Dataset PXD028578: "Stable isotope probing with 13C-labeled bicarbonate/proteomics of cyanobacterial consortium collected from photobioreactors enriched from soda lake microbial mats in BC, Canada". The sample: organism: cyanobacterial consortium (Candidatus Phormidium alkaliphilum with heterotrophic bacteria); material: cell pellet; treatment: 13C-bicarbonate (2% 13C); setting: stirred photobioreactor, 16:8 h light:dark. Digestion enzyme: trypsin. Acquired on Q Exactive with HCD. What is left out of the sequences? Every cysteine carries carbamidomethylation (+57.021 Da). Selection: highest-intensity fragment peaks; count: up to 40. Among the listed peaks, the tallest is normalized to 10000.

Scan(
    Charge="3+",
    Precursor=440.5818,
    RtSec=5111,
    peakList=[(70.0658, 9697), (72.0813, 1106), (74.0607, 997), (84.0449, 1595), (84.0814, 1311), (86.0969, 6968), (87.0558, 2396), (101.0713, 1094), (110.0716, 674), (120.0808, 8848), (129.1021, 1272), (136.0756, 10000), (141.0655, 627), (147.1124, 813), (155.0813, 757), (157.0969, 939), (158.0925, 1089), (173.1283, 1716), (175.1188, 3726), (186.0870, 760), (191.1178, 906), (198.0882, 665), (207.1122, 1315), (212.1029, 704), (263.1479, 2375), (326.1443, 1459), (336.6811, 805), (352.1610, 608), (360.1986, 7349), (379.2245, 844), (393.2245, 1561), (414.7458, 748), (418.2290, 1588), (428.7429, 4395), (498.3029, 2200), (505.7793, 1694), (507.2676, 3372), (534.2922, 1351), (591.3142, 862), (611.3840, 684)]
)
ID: RIIDIYQPSSK (90%)
Monoisotopic mass: 1318.7245 Da
Mass error: -0.7 ppm
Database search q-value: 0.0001
Neutral mass: 1318.724 Da
Interpreted peaks: y1 (147.1124), y1^2 (74.0607), y4 (418.2290), b4 (498.3029), b5 (611.3840), y1-H2O (129.1021), imm P (70.0658), imm Q-NH3 (84.0449), imm K-NH3 (84.0814), imm L/I (86.0969), imm Q (101.0713), imm Y (136.0756)